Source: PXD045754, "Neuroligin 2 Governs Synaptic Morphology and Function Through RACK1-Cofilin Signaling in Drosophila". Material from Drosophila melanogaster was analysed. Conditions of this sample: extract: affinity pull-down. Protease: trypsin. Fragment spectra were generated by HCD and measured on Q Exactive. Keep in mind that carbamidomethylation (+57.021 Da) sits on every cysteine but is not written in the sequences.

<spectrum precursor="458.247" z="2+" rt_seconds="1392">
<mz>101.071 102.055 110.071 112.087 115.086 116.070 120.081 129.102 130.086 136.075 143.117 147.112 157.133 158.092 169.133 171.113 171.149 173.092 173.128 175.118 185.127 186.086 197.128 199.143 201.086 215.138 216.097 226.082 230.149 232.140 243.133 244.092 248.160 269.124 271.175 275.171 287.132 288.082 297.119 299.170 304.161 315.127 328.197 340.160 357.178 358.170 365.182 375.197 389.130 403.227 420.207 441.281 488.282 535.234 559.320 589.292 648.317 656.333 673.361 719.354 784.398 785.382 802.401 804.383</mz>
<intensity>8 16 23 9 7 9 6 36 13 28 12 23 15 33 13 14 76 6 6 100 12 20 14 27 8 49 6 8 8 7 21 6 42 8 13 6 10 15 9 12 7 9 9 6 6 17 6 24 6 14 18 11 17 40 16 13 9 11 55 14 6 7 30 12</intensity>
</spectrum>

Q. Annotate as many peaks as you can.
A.
- 102.055: imm(E)
- 112.087: imm(R-NH3)
- 158.092: y1-NH3
- 175.118: y1
- 215.138: a2
- 243.133: b2
- 287.132: y2-NH3
- 297.119: int ENA-H2O
- 299.170: int NAI
- 304.161: y2
- 315.127: int ENA
- 357.178: b3
- 358.170: y3-NH3
- 375.197: y3
- 488.282: y4
- 559.320: y5
- 656.333: y6-NH3
- 673.361: y6
- 784.398: y7-H2O
- 785.382: y7-NH3
- 802.401: y7

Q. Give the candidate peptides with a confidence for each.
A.
- IENAIAER [99%]

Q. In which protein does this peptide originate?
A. Eukaryotic translation initiation factor 3 subunit A (eIF3a, Q9VN25), residues 736 to 743.

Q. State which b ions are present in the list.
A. b2 and b3.

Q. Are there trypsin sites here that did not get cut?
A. None present.